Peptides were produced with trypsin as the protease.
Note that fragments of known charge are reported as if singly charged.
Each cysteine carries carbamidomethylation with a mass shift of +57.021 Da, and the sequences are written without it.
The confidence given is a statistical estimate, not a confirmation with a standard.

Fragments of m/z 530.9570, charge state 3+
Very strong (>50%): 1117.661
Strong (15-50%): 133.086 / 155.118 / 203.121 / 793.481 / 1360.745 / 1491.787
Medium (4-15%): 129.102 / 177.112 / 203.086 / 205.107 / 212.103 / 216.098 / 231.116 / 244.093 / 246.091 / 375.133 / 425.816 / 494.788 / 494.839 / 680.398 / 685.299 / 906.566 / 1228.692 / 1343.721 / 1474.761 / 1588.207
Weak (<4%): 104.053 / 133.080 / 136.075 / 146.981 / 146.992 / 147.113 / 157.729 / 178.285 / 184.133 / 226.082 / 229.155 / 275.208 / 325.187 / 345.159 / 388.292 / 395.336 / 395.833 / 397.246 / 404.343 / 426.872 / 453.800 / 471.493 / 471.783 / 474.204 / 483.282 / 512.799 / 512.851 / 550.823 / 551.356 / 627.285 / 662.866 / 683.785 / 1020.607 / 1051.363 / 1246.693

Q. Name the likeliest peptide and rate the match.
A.
  VMNEPNILEYLKK - 0.99

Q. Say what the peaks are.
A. 104.053 -> immonium M; 129.102 -> y1-H2O; 136.075 -> immonium Y; 147.113 -> y1; 203.121 -> a2; 212.103 -> internal-PN; 216.098 -> internal-NE-CO; 226.082 -> internal-NE-H2O; 231.116 -> b2; 244.093 -> internal-NE; 246.091 -> internal-MN; 275.208 -> y2; 325.187 -> internal-PNI; 345.159 -> b3; 375.133 -> internal-MNE; 388.292 -> y3; 397.246 -> y6^2; 474.204 -> b4; 550.823 -> y9-NH3^2; 551.356 -> y4; 680.398 -> y5; 685.299 -> b6; 793.481 -> y6; 906.566 -> y7; 1020.607 -> y8; 1117.661 -> y9; 1228.692 -> y10-H2O; 1246.693 -> y10; 1343.721 -> y11-NH3; 1360.745 -> y11; 1474.761 -> y12-NH3; 1491.787 -> y12

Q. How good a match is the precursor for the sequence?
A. The computed m/z is 530.9568; the error is therefore +0.3 ppm.

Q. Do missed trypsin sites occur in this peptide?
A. 1, namely after K12.